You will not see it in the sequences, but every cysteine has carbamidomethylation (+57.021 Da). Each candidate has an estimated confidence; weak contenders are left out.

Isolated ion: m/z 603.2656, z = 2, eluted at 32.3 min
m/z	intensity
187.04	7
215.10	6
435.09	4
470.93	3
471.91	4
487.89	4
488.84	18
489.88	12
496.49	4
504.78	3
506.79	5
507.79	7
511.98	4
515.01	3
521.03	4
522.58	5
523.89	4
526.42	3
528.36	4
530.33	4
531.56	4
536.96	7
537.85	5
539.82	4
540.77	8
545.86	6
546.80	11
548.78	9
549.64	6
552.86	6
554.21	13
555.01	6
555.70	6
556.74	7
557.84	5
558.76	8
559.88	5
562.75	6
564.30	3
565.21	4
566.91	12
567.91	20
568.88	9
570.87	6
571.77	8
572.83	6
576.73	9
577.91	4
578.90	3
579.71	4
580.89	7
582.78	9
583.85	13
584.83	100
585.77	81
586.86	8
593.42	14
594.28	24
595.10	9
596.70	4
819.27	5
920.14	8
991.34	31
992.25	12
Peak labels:
546.80: y4
920.14: y7
991.34: y8
215.10: b2
511.98: b5-H2O
187.04: a2
594.28: parent-H2O^2
992.25: y8 iso1
Sequence: TIADEENEER (very likely, 90%)
Chemical formula: C47H76N14O23; Calculated mass: 1204.5208 Da; Mass error: -3.4 ppm; Observed mass: 1204.517 Da

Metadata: Material from Pieris rapae rapae was analysed. Sample conditions: health: wild-caught adult male. Peptides were generated by digestion with trypsin. For these measurements the instrument was Orbitrap Fusion Lumos and fragmentation was done by CID. Fragment masses are of low resolution, good to about 0.5 m/z.